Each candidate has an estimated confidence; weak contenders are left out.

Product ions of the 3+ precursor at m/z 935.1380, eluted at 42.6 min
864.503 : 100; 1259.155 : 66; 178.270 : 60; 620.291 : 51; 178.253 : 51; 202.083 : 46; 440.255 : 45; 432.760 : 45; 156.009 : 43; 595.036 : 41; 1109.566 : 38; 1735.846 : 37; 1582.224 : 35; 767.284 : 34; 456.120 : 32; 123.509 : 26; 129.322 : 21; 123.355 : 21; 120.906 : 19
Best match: SNSPWQANRPTAPGTSWTPQAKPAPR, probability 60%
Precursor neutral mass: 2802.392 Da
Peak annotations: 440.26 y4+, 864.50 y8+, 432.76 y8++, 202.08 b2+, 620.29 b11++

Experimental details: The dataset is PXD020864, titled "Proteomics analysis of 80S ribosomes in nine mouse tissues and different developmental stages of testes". Species of origin: Mus musculus. Sample conditions: material: brain; time: adult; extract: 80S ribosome (monosome) proteins. Protease used: trypsin. The mass spectrometer used was Orbitrap Fusion Lumos, with HCD as the fragmentation method.